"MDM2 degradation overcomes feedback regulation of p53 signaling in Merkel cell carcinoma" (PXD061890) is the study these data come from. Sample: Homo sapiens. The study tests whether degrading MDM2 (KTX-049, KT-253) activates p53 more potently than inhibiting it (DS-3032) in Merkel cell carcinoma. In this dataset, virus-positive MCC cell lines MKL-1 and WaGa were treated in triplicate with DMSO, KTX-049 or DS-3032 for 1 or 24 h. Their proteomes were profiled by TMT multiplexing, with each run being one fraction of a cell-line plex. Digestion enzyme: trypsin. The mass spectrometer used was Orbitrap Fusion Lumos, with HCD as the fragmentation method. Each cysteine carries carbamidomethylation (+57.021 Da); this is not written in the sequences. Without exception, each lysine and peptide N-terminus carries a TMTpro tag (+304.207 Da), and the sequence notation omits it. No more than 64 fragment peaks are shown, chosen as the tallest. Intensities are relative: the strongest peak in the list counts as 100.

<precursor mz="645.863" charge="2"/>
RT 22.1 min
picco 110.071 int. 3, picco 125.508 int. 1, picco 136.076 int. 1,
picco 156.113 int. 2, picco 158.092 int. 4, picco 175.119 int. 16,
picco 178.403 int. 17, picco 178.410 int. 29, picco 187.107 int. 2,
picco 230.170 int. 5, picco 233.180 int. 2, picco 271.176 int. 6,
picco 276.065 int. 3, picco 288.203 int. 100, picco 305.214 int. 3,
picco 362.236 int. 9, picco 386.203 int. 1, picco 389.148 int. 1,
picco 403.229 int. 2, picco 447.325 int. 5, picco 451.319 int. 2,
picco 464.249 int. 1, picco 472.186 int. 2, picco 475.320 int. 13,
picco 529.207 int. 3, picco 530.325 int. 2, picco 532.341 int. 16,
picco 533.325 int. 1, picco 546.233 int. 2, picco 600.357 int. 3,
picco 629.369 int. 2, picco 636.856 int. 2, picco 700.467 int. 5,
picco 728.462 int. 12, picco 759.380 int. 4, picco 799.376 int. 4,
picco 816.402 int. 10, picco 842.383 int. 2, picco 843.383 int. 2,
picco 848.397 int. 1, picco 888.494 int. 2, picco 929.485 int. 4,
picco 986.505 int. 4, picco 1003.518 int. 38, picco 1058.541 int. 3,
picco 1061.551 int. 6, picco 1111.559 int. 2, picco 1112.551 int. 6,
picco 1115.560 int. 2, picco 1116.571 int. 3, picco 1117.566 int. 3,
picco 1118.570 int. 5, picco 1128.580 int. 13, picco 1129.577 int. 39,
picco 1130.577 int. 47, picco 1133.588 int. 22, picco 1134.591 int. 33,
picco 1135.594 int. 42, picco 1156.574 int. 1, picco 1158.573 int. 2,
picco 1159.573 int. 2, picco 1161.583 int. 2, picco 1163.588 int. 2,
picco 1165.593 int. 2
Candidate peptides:
1. GIGPVCDLR	0.99
Protein: SEC23-interacting protein (SEC23IP, Q9Y6Y8) | Organism: Homo sapiens | Neutral mass: 1289.711 Da | Specificity: one end was not made by the enzyme | Residues whose order the peaks leave open: P4-V5
Peak assignments: [(158.092, "y1-NH3"), (175.119, "y1"), (271.176, "y2-NH3"), (276.065, "int CD"), (288.203, "y2"), (305.214, "intact tag"), (362.236, "b1"), (386.203, "y3-NH3"), (389.148, "int CDL"), (403.229, "y3"), (447.325, "a2"), (472.186, "int PVCD"), (475.320, "b2"), (532.341, "b3"), (546.233, "y4-NH3"), (636.856, "precursor-H2O 2+"), (700.467, "a5"), (728.462, "b5"), (759.380, "y6"), (799.376, "y7-NH3"), (816.402, "y7"), (888.494, "b6"), (929.485, "y8"), (1003.518, "b7")]